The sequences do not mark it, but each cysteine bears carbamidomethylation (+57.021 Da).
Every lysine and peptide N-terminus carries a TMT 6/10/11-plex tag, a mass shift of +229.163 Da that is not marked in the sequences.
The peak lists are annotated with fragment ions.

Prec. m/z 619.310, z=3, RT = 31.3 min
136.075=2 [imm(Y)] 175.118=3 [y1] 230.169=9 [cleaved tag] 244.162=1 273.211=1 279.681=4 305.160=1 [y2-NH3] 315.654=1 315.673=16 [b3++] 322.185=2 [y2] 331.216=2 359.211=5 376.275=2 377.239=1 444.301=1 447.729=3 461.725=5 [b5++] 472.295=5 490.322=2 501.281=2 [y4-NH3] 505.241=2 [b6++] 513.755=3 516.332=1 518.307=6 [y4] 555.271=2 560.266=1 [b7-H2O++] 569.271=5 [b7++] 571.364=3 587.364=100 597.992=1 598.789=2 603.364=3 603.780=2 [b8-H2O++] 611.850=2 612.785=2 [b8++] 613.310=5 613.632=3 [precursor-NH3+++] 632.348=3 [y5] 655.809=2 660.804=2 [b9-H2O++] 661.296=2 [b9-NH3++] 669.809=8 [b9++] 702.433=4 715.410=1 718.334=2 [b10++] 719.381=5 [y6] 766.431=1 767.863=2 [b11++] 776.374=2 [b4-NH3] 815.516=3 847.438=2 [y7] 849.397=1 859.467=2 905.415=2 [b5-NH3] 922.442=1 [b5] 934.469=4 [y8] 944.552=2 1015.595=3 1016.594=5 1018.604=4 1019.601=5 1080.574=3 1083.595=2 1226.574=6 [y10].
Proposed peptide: REDYESQSNPVFR, probability 0.99
Modifications: only the fixed ones
Molecular formula: C77[13C]4H123N22[15N]O27
Calculated mass: 1854.9063 Da
Share of listed intensity explained: 35%
Bond coverage: 9 of 12
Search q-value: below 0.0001
Protein match: Chloride channel CLIC-like protein 1 (CLCC1, A0ABI7ZH99)
Residues: 86-98
Species: Felis catus
Measured neutral mass: 1854.908 Da

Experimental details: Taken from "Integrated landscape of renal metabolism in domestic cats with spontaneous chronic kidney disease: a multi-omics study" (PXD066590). This sample is of Felis catus origin. The sample: material: kidney cortex. Digestion of the proteins employed trypsin. These spectra were measured on Orbitrap Fusion Lumos.